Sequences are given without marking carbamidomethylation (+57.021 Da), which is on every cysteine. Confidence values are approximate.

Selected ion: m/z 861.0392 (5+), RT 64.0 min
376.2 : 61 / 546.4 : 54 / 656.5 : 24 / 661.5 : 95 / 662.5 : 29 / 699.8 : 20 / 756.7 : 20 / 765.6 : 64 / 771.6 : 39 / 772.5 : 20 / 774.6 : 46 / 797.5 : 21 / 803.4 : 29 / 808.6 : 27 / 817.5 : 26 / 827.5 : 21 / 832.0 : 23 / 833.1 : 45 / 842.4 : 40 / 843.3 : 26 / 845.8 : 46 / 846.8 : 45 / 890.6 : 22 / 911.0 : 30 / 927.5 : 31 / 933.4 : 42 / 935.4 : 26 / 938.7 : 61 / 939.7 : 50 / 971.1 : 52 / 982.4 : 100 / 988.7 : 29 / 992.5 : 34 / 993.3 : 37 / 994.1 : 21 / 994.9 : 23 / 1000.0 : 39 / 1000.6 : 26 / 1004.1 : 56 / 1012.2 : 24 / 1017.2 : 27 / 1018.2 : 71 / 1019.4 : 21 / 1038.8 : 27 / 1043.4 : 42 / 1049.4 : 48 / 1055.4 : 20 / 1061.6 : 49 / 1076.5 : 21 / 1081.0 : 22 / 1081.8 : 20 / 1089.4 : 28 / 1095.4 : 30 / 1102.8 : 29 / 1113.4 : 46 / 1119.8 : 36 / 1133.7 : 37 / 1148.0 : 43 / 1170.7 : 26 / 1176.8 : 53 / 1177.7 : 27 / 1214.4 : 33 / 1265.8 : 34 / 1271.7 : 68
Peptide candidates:
  VRELVVQAGNTGTQDKATDLQSIQDEISALTDEIDGISNR isolated at M+1	0.70
  VRELVVQ[Deamidated]AGNTGTQDKATDLQSIQDEISALTDEIDGISNR	0.05
Measured neutral mass: 4300.160 Da (M+1 peak)
Ion assignments (best match): 661.5 y6 | 1271.7 b36 3+ | 376.2 y3 | 938.7 y17 2+ | 546.4 y5 | 971.1 b27 3+ | 1049.4 b20 2+ | 774.6 y7 | 1113.4 b21 2+ | 933.4 b26 3+ | 771.6 b22 3+ | 1119.8 y10 | 992.5 b19 2+ or y27 3+ | 662.5 y6 13C | 1102.8 y20 2+ | 1000.6 y9-H2O | 935.4 b18 2+ or b9-NH3 | 890.6 b25 3+ | 699.8 b20 3+

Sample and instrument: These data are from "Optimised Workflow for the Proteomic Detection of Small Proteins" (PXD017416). The sample was obtained from Bacillus subtilis subsp. subtilis str. 168. Experimental condition: strain: 168 trp+; material: cells (intracellular proteins); extract: Arg-C digest; method: LTQ Orbitrap Elite, CID. Fragmentation was carried out by CID. Low-resolution MS/MS; allow 0.5 m/z on fragment masses.